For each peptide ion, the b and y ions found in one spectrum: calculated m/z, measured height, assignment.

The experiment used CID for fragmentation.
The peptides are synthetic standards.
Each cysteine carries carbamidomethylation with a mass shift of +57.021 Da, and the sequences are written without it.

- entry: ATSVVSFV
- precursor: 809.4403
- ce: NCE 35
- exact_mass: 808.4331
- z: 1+
M/Z, I, annotation
692.361, 1.00, b7+
458.261, 0.42, b5+
545.293, 0.26, b6+
451.255, 0.14, y4+
637.356, 0.09, y6+
359.193, 0.07, b4+
550.324, 0.07, y5+
265.155, 0.05, y2+
END

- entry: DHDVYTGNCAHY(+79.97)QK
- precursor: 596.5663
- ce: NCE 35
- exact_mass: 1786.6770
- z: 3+
M/Z, I, annotation
768.303, 1.00, y12++
661.255, 0.72, y10++
710.789, 0.60, y11++
253.093, 0.44, b2+
579.724, 0.25, y9++
368.120, 0.24, b3+
821.293, 0.24, b13++
467.188, 0.23, b4+
518.201, 0.22, y3+
655.260, 0.21, y4+
529.200, 0.20, y8++
500.689, 0.12, y7++
531.701, 0.12, b9++
726.297, 0.11, y5+
443.668, 0.09, y6++
567.219, 0.09, b10++
630.252, 0.09, b5+
328.134, 0.08, y4++
757.264, 0.07, b12++
635.749, 0.06, b11++
731.299, 0.06, b6+
788.321, 0.06, b7+
451.686, 0.05, b8++
902.364, 0.05, b8+
1057.392, 0.05, y8+
363.652, 0.04, y5++
886.328, 0.04, y6+
1133.432, 0.03, b10+
1158.440, 0.03, y9+
275.171, 0.02, y2+
1000.371, 0.02, y7+
394.664, 0.01, b7++
1062.395, 0.01, b9+
END

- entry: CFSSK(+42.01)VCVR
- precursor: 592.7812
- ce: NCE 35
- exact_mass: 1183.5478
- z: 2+
M/Z, I, annotation
877.456, 1.00, y7+
434.218, 0.54, y3+
533.286, 0.43, y4+
790.424, 0.39, y6+
308.106, 0.26, b2+
395.138, 0.21, b3+
703.392, 0.17, y5+
751.344, 0.17, b6+
652.276, 0.11, b5+
1010.443, 0.11, b8+
274.187, 0.07, y2+
505.725, 0.06, b8++
175.119, 0.05, y1+
439.232, 0.05, y7++
482.170, 0.05, b4+
395.716, 0.04, y6++
512.766, 0.04, y8++
911.375, 0.03, b7+
1024.524, 0.02, y8+
456.191, 0.01, b7++
END

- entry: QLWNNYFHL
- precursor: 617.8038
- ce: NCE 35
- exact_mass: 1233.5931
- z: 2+
M/Z, I, annotation
579.293, 1.00, y4+
807.378, 0.90, y6+
993.458, 0.90, y7+
497.233, 0.65, y7++
416.229, 0.59, y3+
693.336, 0.57, y5+
552.257, 0.41, b8++
269.161, 0.35, y2+
242.150, 0.16, b2+
428.229, 0.14, b3+
553.775, 0.06, y8++
542.272, 0.04, b4+
656.315, 0.04, b5+
819.378, 0.04, b6+
966.447, 0.04, b7+
1106.542, 0.02, y8+
END

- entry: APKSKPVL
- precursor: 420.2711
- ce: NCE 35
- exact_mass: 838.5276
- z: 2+
M/Z, I, annotation
384.753, 1.00, y7++
336.226, 0.47, y6++
328.223, 0.45, y3+
354.724, 0.41, b7++
543.350, 0.23, y5+
671.445, 0.23, y6+
169.097, 0.09, b2+
297.192, 0.06, b3+
512.319, 0.05, b5+
305.190, 0.04, b6++
456.318, 0.04, y4+
708.440, 0.04, b7+
132.102, 0.03, y1+
768.498, 0.03, y7+
231.170, 0.01, y2+
256.663, 0.01, b5++
END

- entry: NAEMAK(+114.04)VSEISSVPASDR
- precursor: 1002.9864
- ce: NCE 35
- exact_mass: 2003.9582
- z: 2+
M/Z, I, annotation
545.268, 1.00, y5+
1460.705, 0.49, b13+
818.400, 0.31, y8+
1147.559, 0.30, y11+
1187.573, 0.17, b10+
931.484, 0.15, y9+
1246.627, 0.15, y12+
858.414, 0.13, b7+
644.336, 0.11, y6+
731.368, 0.10, y7+
759.345, 0.08, b6+
945.446, 0.08, b8+
945.965, 0.08, y17++
1060.527, 0.08, y10+
1074.488, 0.06, b9+
910.446, 0.05, y16++
1274.604, 0.05, b11+
1488.765, 0.05, y13+
845.925, 0.04, y15++
1361.637, 0.04, b12+
517.208, 0.03, b5+
1559.802, 0.03, y14+
377.178, 0.02, y3+
744.886, 0.02, y13++
780.405, 0.02, y14++
1628.795, 0.02, b15+
448.215, 0.01, y4+
1690.843, 0.01, y15+
1830.854, 0.01, b17+
END